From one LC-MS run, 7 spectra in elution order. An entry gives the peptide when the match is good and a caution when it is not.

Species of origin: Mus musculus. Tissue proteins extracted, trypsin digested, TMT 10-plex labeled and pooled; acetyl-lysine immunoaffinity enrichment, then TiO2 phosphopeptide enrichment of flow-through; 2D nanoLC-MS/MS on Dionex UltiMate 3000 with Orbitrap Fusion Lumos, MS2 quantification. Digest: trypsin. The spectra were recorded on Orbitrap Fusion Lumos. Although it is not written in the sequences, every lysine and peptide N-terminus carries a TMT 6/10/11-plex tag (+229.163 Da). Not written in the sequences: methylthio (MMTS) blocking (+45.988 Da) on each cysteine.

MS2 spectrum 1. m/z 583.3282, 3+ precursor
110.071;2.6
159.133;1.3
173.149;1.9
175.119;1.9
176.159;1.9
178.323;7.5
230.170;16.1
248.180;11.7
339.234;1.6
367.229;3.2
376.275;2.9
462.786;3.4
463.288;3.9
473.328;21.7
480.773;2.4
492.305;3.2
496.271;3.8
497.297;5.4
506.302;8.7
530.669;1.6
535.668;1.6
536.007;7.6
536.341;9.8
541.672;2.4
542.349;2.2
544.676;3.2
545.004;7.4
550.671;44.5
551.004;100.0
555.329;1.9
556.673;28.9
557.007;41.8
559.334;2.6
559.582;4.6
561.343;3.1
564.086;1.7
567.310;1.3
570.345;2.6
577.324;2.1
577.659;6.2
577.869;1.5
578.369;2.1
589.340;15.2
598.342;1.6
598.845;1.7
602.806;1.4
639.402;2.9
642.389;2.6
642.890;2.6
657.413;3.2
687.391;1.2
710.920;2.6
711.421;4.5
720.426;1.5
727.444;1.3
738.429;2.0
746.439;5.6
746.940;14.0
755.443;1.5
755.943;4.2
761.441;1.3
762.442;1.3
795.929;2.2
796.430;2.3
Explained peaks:
- 376.28: y1 +K
- 473.33: y2 +P
- 657.41: y4 +PS
- 367.23: b1 +H
- 496.27: b2 +E
- 567.31: b3 +A
- 462.79: b4²⁺ +K
- 542.35: y3-H2O
- 639.40: y4-H2O
- 577.87: y7-H3PO4²⁺
- 642.39: y8-H3PO4²⁺
- 497.30: b5-H3PO4²⁺
- 589.34: b7-H3PO4²⁺
- 339.23: a1
- 550.67: precursor-H3PO4³⁺
- 577.32: precursor-H2O³⁺
- 110.07: immonium H
- 230.17: tag ion
- 463.29: b4²⁺ 13C
- 578.37: y7-H3PO4²⁺ 13C
- 642.89: y8-H3PO4²⁺ 13C
Match: HEAKS(+79.97)PSPK
Match confidence: 90%
Close rivals: HEAKSPS(+79.97)PK, 5%
These differ only in where the modification sits.
Modifications: phosphorylation on S5
Molecular formula: C66[13C]12H130N16[15N]3O23P
Calculated monoisotopic mass: 1746.9638 Da
Backbone bonds with an ion: 7 of 8
Precursor neutral mass: 1746.963 Da

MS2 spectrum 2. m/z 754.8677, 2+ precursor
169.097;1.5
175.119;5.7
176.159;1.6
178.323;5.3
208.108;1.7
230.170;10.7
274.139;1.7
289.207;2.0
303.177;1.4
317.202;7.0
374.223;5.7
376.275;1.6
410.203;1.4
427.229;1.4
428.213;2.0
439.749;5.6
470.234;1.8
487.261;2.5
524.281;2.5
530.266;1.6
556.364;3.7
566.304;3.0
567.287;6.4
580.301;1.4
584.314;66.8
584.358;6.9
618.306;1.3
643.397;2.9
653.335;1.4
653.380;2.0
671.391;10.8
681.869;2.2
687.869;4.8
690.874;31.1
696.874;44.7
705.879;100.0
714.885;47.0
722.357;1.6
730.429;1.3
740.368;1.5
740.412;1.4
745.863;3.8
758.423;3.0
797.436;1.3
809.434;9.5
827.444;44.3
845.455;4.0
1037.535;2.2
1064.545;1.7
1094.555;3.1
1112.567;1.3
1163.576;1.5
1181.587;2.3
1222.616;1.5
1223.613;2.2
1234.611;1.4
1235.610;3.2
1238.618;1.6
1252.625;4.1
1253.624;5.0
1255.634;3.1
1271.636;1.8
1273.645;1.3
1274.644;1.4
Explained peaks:
- 175.12: y1 +R
- 303.18: y2 +Q
- 487.26: y4 +PS
- 584.31: y5 +P
- 317.20: b1 +S
- 374.22: b2 +G
- 584.36: b4 +PL
- 671.39: b5 +S
- 758.42: b6 +S
- 470.23: y4-NH3
- 566.30: y5-H2O
- 567.29: y5-NH3
- 653.34: y6-H3PO4
- 740.37: y7-H3PO4
- 1037.54: y10-H3PO4
- 1094.56: y11-H3PO4
- 653.38: b5-H2O
- 740.41: b6-H2O
- 827.44: b7-H3PO4
- 289.21: a1
- 556.36: a4
- 643.40: a5
- 730.43: a6
- 705.88: precursor-H3PO4²⁺
- 745.86: precursor-H2O²⁺
- 410.20: internal-PPSQ
- 230.17: tag ion
Match: SGPLSSS(+79.97)PPSQR
Match confidence: 99%
Modifications: phosphorylation on S7
Molecular formula: C57[13C]4H103N17[15N]O24P
Calculated monoisotopic mass: 1507.7235 Da
Backbone bonds with an ion: 9 of 11
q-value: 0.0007
Precursor neutral mass: 1507.721 Da

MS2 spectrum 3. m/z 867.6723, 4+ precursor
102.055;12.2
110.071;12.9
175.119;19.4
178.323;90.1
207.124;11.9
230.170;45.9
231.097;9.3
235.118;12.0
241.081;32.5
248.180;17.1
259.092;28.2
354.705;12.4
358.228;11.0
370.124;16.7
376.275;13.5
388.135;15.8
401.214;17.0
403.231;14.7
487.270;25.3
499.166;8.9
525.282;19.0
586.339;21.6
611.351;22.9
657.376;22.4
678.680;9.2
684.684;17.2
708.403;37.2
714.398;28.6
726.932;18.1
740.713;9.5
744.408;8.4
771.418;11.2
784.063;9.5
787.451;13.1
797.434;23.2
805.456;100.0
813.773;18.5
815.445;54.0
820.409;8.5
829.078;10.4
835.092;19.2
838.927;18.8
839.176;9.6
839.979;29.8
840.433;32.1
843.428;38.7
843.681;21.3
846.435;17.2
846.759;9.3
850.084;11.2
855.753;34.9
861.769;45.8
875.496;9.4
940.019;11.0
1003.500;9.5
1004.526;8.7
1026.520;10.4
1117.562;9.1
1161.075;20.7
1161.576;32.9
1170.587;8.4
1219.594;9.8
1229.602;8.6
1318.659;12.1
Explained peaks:
- 175.12: y1 +R
- 401.21: y3 +PE
- 611.35: y5 +PL
- 708.40: y6 +P
- 354.71: y6²⁺
- 805.46: y7 +P
- 403.23: y7²⁺
- 358.23: b1 +Q
- 487.27: b2 +E
- 586.34: b3 +V
- 657.38: b4 +A
- 714.40: b5 +G
- 815.45: b6 +T
- 525.28: b8²⁺ +PH
- 1026.52: b16²⁺
- 684.68: b16³⁺
- 787.45: y7-H2O
- 1219.59: y11-H3PO4
- 1318.66: y12-H3PO4
- 1117.56: y19-H3PO4²⁺
- 1161.08: y20-H3PO4²⁺
- 1229.60: y21-H3PO4²⁺
- 797.43: b6-H2O
- 207.12: internal-PH-CO
- 231.10: internal-EE-CO
- 235.12: internal-PH
- 241.08: internal-EE-H2O
- 259.09: internal-EE
- 102.06: immonium E
- 110.07: immonium H
- 230.17: tag ion
- 1161.58: y20-H3PO4²⁺ 13C
Match: QEVAGTPHSGAEKDADVSEES(+79.97)PPPLPER
Match confidence: 95%
Modifications: phosphorylation on S21
Molecular formula: C139[13C]8H234N37[15N]2O55P
Calculated monoisotopic mass: 3466.6659 Da
Backbone bonds with an ion: 13 of 27
Precursor neutral mass: 3466.660 Da

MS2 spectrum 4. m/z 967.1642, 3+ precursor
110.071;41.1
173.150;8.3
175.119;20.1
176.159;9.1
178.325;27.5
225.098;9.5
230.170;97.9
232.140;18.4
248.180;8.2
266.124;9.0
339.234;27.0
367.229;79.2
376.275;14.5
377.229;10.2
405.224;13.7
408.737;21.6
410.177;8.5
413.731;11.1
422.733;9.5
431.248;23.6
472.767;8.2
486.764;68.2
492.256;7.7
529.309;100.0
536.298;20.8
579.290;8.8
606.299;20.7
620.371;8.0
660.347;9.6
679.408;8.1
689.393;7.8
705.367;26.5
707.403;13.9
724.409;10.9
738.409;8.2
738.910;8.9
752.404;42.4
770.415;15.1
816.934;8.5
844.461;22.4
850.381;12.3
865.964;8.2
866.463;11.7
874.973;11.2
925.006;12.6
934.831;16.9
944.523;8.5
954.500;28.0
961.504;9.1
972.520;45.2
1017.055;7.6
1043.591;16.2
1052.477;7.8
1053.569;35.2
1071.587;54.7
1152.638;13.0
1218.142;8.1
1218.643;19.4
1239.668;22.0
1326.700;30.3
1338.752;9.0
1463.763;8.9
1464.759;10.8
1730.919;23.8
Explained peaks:
- 175.12: y1 +R
- 232.14: y2 +G
- 529.31: y5 +PSL
- 850.38: y8 +PGS(+79.97)
- 1052.48: y10 +TT
- 367.23: b1 +H
- 620.37: b4 +PVG
- 707.40: b5 +S
- 844.46: b6 +H
- 422.73: b6²⁺
- 972.52: b7 +Q
- 486.76: b7²⁺
- 1071.59: b8 +V
- 536.30: b8²⁺
- 1338.75: b11 +PGL
- 738.41: b12²⁺ +H
- 874.97: b15²⁺ +SSV
- 752.40: y8-H3PO4
- 1152.64: y12-H3PO4
- 1239.67: y13-H3PO4
- 1326.70: y14-H3PO4
- 1463.76: y15-H3PO4
- 1218.14: y25-H3PO4²⁺
- 689.39: b5-H2O
- 413.73: b6-H2O²⁺
- 1053.57: b8-H2O
- 1730.92: b15-H2O
- 865.96: b15-H2O²⁺
- 866.46: b15-NH3²⁺
- 339.23: a1
- 679.41: a5
- 944.52: a7
- 1043.59: a8
- 225.10: internal-SH
- 266.12: internal-HQ
- 405.22: internal-PGLH
- 410.18: internal-GSHQ
- 492.26: internal-PGLHS
- 579.29: internal-PGLHSS
- 606.30: internal-PVGSHQ
- 110.07: immonium H
- 230.17: tag ion
- 738.91: b12²⁺ 13C
- 1218.64: y25-H3PO4²⁺ 13C
- 1464.76: y15-H3PO4 13C
Match: HPVGSHQVPGLHSSVVTTPGS(+79.97)PSLGR
Match confidence: 95%
Modifications: phosphorylation on S21
Molecular formula: C120[13C]4H201N37[15N]O40P
Calculated monoisotopic mass: 2898.4704 Da
Backbone bonds with an ion: 14 of 25
Precursor neutral mass: 2898.471 Da

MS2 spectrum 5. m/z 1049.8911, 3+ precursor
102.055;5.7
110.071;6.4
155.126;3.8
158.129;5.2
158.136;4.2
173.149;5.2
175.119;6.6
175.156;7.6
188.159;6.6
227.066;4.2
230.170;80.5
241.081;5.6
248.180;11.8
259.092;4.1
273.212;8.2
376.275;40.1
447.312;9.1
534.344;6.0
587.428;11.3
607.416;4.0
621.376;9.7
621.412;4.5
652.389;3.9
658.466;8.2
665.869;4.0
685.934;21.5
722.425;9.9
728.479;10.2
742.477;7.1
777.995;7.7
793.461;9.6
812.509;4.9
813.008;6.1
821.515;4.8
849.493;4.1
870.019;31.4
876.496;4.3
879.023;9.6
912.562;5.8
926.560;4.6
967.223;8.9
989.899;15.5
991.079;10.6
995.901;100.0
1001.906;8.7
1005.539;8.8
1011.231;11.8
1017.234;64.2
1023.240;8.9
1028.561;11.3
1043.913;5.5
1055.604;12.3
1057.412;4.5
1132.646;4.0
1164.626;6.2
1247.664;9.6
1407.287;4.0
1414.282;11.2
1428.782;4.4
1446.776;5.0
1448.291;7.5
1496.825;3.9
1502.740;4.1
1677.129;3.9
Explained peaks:
- 376.28: y1 +K
- 447.31: y2 +A
- 534.34: y3 +S
- 621.38: y4 +S
- 722.43: y5 +T
- 793.46: y6 +A
- 587.43: b1 +K
- 658.47: b2 +A
- 621.41: b5²⁺ +PKE
- 685.93: b6²⁺ +E
- 742.48: b7²⁺ +L
- 778.00: b8²⁺ +A
- 876.50: y7-CH4SO
- 1005.54: y8-CH4SO
- 1247.66: y10-CH4SO
- 812.51: b9-H3PO4²⁺
- 870.02: b10-H3PO4²⁺
- 926.56: b11-H3PO4²⁺
- 991.08: b12-H3PO4²⁺
- 1055.60: b13-H3PO4²⁺
- 1017.23: precursor-H3PO4³⁺
- 1028.56: precursor-CH4SO³⁺
- 102.06: immonium E
- 230.17: tag ion
- 813.01: b9-H3PO4²⁺ 13C
Match: KAPKEELAS(+79.97)DLEEM(+15.99)ATSSAK
Match confidence: 99%
Modifications: phosphorylation on S9 and oxidation on M14
Molecular formula: C121[13C]16H232N27[15N]4O47PS
Calculated monoisotopic mass: 3146.6593 Da
Backbone bonds with an ion: 12 of 19
Precursor neutral mass: 3146.651 Da

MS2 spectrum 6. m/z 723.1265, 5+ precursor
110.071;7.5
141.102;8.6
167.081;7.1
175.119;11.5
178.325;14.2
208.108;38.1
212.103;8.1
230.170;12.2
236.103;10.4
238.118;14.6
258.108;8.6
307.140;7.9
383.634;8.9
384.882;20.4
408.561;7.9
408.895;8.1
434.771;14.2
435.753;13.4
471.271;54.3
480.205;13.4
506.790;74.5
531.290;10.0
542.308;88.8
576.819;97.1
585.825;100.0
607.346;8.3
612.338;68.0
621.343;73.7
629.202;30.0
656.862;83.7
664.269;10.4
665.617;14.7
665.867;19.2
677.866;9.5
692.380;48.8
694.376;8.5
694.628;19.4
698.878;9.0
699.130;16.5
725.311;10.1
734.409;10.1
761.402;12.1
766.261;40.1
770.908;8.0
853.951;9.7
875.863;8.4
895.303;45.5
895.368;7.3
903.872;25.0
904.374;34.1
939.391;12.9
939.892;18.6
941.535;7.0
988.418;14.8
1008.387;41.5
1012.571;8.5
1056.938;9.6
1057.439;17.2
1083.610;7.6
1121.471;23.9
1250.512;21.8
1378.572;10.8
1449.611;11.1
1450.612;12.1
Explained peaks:
- 175.12: y1 +R
- 480.21: y4 +GVC
- 629.20: y5 +C
- 766.26: y6 +H
- 383.63: y6²⁺
- 895.30: y7 +E
- 1008.39: y8 +L
- 1121.47: y9 +L
- 1250.51: y10 +E
- 1378.57: y11 +Q
- 1449.61: y12 +A
- 725.31: y12²⁺
- 903.87: y17²⁺
- 939.39: y18²⁺ +A
- 435.75: b7²⁺
- 941.54: b8 +A
- 471.27: b8²⁺
- 1012.57: b9 +A
- 506.79: b9²⁺
- 1083.61: b10 +A
- 542.31: b10²⁺
- 585.83: b11²⁺ +S
- 621.34: b12²⁺ +A
- 656.86: b13²⁺ +A
- 692.38: b14²⁺ +A
- 576.82: b11-H2O²⁺
- 612.34: b12-H2O²⁺
- 258.11: internal-QE
- 110.07: immonium H
- 230.17: tag ion
- 904.37: y17²⁺ 13C
- 939.89: y18²⁺ 13C
- 1450.61: y12 13C
Match: RPAASSAAAASAAASS(+79.97)PAGGGGEAQELLEHCGVCR
Match confidence: 75%
Close rivals: RPAASSAAAASAAAS(+79.97)SPAGGGGEAQELLEHCGVCR, 20%
These differ only in where the modification sits.
Precursor neutral mass: 3610.596 Da

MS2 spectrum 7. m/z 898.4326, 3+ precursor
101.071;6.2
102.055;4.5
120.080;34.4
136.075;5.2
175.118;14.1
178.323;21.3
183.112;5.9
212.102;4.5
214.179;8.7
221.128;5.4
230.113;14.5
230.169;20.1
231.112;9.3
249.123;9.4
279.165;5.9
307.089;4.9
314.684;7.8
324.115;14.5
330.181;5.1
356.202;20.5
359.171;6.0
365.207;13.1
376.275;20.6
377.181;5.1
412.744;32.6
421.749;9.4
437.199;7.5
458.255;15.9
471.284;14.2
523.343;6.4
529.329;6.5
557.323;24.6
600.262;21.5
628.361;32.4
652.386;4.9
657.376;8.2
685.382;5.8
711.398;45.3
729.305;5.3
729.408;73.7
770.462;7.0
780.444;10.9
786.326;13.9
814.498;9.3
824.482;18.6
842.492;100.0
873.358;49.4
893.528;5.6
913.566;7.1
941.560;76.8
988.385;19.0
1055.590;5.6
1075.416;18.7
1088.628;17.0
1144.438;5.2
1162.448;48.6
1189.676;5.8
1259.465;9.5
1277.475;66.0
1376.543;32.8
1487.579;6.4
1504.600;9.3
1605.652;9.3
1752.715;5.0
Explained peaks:
- 175.12: y1 +R
- 324.12: y2 +C
- 437.20: y3 +I
- 600.26: y4 +Y
- 729.31: y5 +E
- 786.33: y6 +G
- 873.36: y7 +S
- 988.39: y8 +D
- 1075.42: y9 +S
- 1162.45: y10 +S
- 1277.48: y11 +D
- 1376.54: y12 +V
- 1504.60: y13 +Q
- 1605.65: y14 +T
- 1752.72: y15 +F
- 458.26: b2 +NN
- 557.32: b3 +V
- 628.36: b4 +A
- 729.41: b5 +T
- 842.49: b6 +L
- 941.56: b7 +V
- 1088.63: b8 +F
- 1189.68: b9 +T
- 307.09: y2-NH3
- 1144.44: y10-H2O
- 1259.47: y11-H2O
- 1487.58: y13-NH3
- 711.40: b5-H2O
- 824.48: b6-H2O
- 529.33: a3
- 814.50: a6
- 913.57: a7
- 212.10: internal-TQ-H2O
- 221.13: internal-FT-CO
- 230.11: internal-TQ
- 231.11: internal-FT-H2O
- 249.12: internal-FT
- 359.17: internal-FTQ-H2O
- 377.18: internal-FTQ
- 101.07: immonium Q
- 102.06: immonium E
- 120.08: immonium F
- 136.08: immonium Y
- 230.17: tag ion
Match: NNVATLVFTQVDSSDSGEYICR
Match confidence: 99%
Modifications: only the fixed ones
Molecular formula: C111[13C]4H182N29[15N]O40S2
Calculated monoisotopic mass: 2692.2676 Da
Backbone bonds with an ion: 20 of 21
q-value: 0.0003
Precursor neutral mass: 2692.276 Da